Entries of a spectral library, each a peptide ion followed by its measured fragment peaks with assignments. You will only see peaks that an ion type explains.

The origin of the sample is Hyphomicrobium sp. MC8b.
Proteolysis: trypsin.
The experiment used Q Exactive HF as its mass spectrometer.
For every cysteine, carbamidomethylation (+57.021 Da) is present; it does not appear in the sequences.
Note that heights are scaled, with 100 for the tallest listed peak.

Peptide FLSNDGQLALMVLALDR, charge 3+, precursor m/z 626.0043
157.134 17 internal-LA-CO
158.093 15 y(1)-NH3
175.119 100 y(1)
185.129 17 internal-LA
185.165 12 internal-VL-CO
201.123 13 internal-LS
203.122 13 internal-MV-CO
213.159 5 internal-VL
217.138 12 internal-LM-CO
231.118 4 internal-MV
233.164 27 a(2)
245.132 11 internal-LM
261.160 13 b(2)
273.120 21 y(2)-NH3
284.195 11 internal-VLA
290.146 5 y(2)
344.198 5 internal-LMV
386.206 7 y(3)-NH3
403.231 24 y(3)
457.242 6 y(4)-NH3
474.267 74 y(4)
587.351 90 y(5)
686.419 74 y(6)
744.330 6 b(7)-H2O
745.313 6 b(7)-NH3
762.343 18 b(7)
817.460 58 y(7)
875.423 6 b(8)
929.440 12 b(9)-NH3
930.551 33 y(8)
946.459 12 b(9)
1001.585 20 y(9)
Confidence: 99%

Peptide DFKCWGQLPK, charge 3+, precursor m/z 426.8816
101.072 9 Imm-Q
101.108 8 Imm-K
120.081 61 Imm-F
129.102 92 y(1)-H2O
130.086 12 y(1)-NH3
133.043 8 Imm-C(cam)
147.113 29 y(1)
159.092 40 Imm-W
186.087 18 internal-GQ
226.154 25 y(2)-H2O
235.107 65 a(2)
244.108 3 internal-WG
244.165 100 y(2)
319.123 14 internal-CW-CO
347.116 11 internal-CW
357.248 12 y(3)
372.165 5 internal-WGQ
404.138 3 internal-CWG
468.282 3 y(4)-NH3
532.192 3 internal-CWGQ
542.327 11 y(5)
551.233 3 b(4)
Confidence: 99%

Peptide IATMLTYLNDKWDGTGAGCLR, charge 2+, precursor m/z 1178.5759
175.119 14 y(1)
185.129 13 b(2)
233.096 7 internal-TM
268.165 16 b(3)-H2O
286.176 30 b(3)
328.168 7 internal-TML-H2O
346.179 7 internal-TML
378.204 4 internal-LTY
389.222 7 a(4)
399.207 8 b(4)-H2O
417.216 13 b(4)
505.257 9 y(4)
613.334 9 b(6)-H2O
633.316 9 y(6)
774.359 4 y(8)-NH3
776.401 8 b(7)-H2O
791.384 100 y(8)
863.403 4 y(15)²⁺
906.407 24 y(9)
1092.495 31 y(10)
1220.584 41 y(11)
1335.614 19 y(12)
1432.630 13 y(13)-NH3
1449.657 44 y(13)
1562.736 37 y(14)
1565.761 7 b(13)
1708.764 4 y(15)-NH3
1725.812 21 y(15)
1809.809 7 y(16)-NH3
1826.861 24 y(16)
1939.929 4 y(17)
1940.930 8 y(17)+i
Confidence: 99%